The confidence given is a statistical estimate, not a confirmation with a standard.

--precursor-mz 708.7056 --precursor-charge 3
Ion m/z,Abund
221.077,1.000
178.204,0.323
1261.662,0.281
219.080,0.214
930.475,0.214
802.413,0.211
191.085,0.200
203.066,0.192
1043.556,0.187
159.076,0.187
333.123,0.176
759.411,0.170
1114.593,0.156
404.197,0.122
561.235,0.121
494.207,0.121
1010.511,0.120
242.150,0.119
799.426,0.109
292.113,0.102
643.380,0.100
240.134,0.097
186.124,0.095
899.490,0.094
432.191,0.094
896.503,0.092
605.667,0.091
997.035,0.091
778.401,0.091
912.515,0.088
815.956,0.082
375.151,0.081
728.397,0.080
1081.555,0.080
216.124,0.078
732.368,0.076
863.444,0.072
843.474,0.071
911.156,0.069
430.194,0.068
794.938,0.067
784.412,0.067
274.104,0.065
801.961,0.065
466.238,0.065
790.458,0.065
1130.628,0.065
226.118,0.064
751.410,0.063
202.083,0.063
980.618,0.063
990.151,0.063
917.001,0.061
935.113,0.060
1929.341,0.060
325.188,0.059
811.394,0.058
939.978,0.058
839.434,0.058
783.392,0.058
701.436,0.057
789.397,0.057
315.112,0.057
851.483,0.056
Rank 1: MSNVEKIQLAFKQITTASD
Confidence in the match: 99%
Also possible: none close
Modified residues: none
Chemical formula: C92H154N24O31S
Calculated monoisotopic mass: 2123.0933 Da
Backbone bonds with an ion: 14 of 18
From protein: Uncharacterized protein (LOC112291799, A0A2K1JIX3)
Measured neutral mass: 2123.095 Da
Order taken from the database: K6-I7, K12-Q13, S18-D19
Peaks accounted for:
mz,ion
221.077,y2
1261.662,b11
219.080,b2
930.475,b8
802.413,b7
191.085,a2
203.066,y2-H2O
1043.556,b9
159.076,internal AS
333.123,b3
759.411,b13(2+)
1114.593,b10
404.197,a4
561.235,b5
494.207,y5
1010.511,y9
242.150,internal IQ
292.113,y3
432.191,b4
896.503,y16(2+)
997.035,y18(2+)
815.956,b14(2+)
375.151,y4-H2O
1081.555,y10
863.444,y8
430.194,internal SNVE
274.104,y3-H2O
202.083,internal SN
917.001,b16(2+)
315.112,b3-H2O

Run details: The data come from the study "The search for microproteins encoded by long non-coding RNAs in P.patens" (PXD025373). The sample was sourced from Physcomitrium patens. The sample: material: gametophore; extract: endogenous peptides. A protease was not used on the sample before the peptides were measured. Recorded with HCD fragmentation (instrument: Q Exactive HF).